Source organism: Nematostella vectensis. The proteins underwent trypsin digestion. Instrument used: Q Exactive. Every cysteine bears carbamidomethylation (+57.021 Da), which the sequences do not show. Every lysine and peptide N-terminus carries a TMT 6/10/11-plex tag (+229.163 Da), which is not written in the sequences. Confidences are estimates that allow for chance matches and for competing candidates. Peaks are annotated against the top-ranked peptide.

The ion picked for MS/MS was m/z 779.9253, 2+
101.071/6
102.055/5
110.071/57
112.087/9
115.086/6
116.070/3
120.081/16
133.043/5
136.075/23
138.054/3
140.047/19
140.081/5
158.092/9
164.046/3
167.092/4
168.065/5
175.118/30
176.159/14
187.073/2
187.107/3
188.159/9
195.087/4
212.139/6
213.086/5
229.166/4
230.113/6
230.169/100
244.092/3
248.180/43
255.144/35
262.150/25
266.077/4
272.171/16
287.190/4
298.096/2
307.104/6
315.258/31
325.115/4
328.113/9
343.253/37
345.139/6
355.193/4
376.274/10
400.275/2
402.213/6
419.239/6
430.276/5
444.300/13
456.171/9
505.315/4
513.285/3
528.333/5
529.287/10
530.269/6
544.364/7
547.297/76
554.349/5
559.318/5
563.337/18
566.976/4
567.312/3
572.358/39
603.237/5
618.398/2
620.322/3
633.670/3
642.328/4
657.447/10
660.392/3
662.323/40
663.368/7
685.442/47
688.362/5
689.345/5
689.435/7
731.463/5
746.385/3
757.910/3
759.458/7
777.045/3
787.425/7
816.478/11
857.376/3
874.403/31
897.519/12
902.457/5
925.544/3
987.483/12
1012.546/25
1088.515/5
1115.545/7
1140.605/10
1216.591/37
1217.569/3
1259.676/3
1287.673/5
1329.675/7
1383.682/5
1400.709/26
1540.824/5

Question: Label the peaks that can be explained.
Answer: 175.12 -> y1 +R, 272.17 -> y2 +P, 419.24 -> y3 +F, 547.30 -> y4 +Q, 662.32 -> y5 +D, 874.40 -> y7 +PD, 987.48 -> y8 +L, 1115.55 -> y9 +Q, 1216.59 -> y10 +T, 343.25 -> b1 +I, 444.30 -> b2 +T, 572.36 -> b3 +Q, 685.44 -> b4 +L, 897.52 -> b6 +PD, 1012.55 -> b7 +D, 1140.61 -> b8 +Q, 1287.67 -> b9 +F, 158.09 -> y1-NH3, 255.14 -> y2-NH3, 402.21 -> y3-NH3, 529.29 -> y4-H2O, 530.27 -> y4-NH3, 857.38 -> y7-NH3, 554.35 -> b3-H2O, 315.26 -> a1, 544.36 -> a3, 657.45 -> a4, 1259.68 -> a9, 213.09 -> internal PD, 230.11 -> internal TQ, 244.09 -> internal DQ, 328.11 -> internal PDD, 456.17 -> internal PDDQ, 603.24 -> internal PDDQF, 101.07 -> imm Q, 112.09 -> imm R-NH3, 120.08 -> imm F, 230.17 -> whole tag

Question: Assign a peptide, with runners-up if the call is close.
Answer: ITQLPDDQFPR [99%]

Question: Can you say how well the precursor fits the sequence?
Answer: The deviation from the calculated m/z of 779.9250 is +0.4 ppm.